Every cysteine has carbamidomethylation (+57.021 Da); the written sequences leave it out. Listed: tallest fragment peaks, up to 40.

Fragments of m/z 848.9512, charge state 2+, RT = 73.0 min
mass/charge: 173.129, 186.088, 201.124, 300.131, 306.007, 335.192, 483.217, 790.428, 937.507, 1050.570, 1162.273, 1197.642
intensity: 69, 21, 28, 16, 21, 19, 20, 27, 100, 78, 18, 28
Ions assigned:
173.13 → a(2)
186.09 → internal GQ
201.12 → b(2)
300.13 → internal GQN
335.19 → y(3)
483.22 → b(5)-NH3
790.43 → y(7)
937.51 → y(8)
1050.57 → y(9)
1197.64 → y(10)
Peptide call: SLGQNFLFDLNLTSK 90%
PTMs: none; Theoretical neutral mass: 1695.8832 Da; Precursor mass error: +2.7 ppm; Share of listed intensity explained: 91%; Bonds covered: 6 of 14; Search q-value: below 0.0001; Source protein: Ribosomal RNA small subunit methyltransferase A (rsmA, Q57E58); Protein's organism: Brucella abortus; Observed mass: 1695.888 Da; Stretches of unproven order: S1-L2, G3-N5, D9-L12, T13-K15

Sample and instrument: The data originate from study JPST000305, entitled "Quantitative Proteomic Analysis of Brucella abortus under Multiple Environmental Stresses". Organism(s): Brucella abortus. Sample conditions: strain: 104-M; material: cells. Digest: trypsin. MS instrument: Q Exactive.